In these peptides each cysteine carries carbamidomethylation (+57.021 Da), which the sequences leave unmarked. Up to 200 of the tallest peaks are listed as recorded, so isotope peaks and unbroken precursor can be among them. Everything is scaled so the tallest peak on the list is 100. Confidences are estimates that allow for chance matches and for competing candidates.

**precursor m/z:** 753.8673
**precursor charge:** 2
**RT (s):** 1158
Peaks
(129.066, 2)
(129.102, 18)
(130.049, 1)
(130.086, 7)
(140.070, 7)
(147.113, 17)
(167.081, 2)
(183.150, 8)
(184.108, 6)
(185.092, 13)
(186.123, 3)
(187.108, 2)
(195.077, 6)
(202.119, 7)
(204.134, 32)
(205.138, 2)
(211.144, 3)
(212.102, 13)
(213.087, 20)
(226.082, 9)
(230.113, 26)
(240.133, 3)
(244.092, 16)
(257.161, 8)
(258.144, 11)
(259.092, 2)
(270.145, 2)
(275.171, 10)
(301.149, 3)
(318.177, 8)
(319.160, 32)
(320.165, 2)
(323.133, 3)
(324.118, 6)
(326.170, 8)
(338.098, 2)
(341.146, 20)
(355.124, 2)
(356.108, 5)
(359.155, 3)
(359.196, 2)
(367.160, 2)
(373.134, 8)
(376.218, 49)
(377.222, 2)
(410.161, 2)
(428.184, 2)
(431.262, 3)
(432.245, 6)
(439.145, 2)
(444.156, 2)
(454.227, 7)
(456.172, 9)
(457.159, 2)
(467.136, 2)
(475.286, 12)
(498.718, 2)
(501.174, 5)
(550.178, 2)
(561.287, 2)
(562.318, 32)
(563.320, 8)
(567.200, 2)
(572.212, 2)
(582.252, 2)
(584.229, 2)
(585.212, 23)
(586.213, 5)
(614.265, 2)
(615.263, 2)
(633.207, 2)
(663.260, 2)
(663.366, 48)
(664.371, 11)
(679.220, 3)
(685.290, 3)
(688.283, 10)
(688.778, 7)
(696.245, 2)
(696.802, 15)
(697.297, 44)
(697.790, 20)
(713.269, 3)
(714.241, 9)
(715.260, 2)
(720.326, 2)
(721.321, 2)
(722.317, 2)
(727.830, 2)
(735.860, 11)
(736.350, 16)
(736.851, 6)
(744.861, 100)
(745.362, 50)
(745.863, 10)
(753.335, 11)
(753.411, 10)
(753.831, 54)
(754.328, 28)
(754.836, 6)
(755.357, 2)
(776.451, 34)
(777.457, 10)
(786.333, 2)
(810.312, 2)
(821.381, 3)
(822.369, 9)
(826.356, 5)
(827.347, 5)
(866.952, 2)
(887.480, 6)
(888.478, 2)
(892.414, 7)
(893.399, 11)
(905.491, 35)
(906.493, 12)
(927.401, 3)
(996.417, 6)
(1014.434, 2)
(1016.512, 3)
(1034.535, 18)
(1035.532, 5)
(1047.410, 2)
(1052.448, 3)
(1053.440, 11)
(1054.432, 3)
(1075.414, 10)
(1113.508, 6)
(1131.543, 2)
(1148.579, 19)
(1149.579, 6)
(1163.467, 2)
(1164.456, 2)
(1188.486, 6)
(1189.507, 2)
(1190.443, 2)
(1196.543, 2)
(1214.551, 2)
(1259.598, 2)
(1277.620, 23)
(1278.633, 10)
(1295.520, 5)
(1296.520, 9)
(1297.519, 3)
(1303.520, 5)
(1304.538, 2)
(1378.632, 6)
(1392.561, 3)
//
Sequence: QTENEELTSVTQK
Est. probability: 0.99
Formula: C61H103N17O27
Mass error: -0.6 ppm
Explained intensity: 56%
Backbone bonds with an ion: 11 of 12
Source protein: Importin N-terminal domain-containing protein (NEZAVI_LOCUS779, A0A9P0E1T0)
Taxon: Nezara viridula
Stretches of unproven order: Q1-T2
Peaks accounted for:
147.113,y1+
275.171,y2+
376.218,y3+
475.286,y4+
562.318,y5+
663.366,y6+
776.451,y7+
905.491,y8+
1034.535,y9+
1148.579,y10+
1277.620,y11+
230.113,b2+
359.155,b3+
129.102,y1-H2O+
130.086,y1-NH3+
257.161,y2-H2O+
258.144,y2-NH3+
359.196,y3-NH3+
887.480,y8-H2O+
1131.543,y10-NH3+
1259.598,y11-H2O+
212.102,b2-H2O+
213.087,b2-NH3+
341.146,b3-H2O+
456.172,b4-NH3+
584.229,b5-H2O+
585.212,b5-NH3+
713.269,b6-H2O+
826.356,b7-H2O+
827.347,b7-NH3+
927.401,b8-H2O+
1014.434,b9-H2O+
1113.508,b10-H2O+
1214.551,b11-H2O+
202.119,a2+
744.861,prec-H2O++
187.108,int(SV)
226.082,int(EN-H2O)
244.092,int(EN)
259.092,int(EE)
355.124,int(ENE-H2O)
373.134,int(ENE)
377.222,y3+ 13C
563.320,y5+ 13C
586.213,b5-NH3+ 13C
664.371,y6+ 13C
745.362,prec-H2O++ 13C
745.863,prec-H2O++ 13C2
777.457,y7+ 13C
888.478,y8-H2O+ 13C
906.493,y8+ 13C
1035.532,y9+ 13C
1149.579,y10+ 13C
1278.633,y11+ 13C

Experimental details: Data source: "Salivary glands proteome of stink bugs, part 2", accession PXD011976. Origin (species): Nezara viridula. Salivary glands from four mature females dissected, crushed and sonicated in extraction buffer; reduced, alkylated, cleaned up with a 2D Clean-Up Kit, digested in solution with trypsin; LC-MS/MS on Q Exactive Plus, positive ion mode. Proteins were proteolysed with trypsin. Instrument | Q Exactive Plus.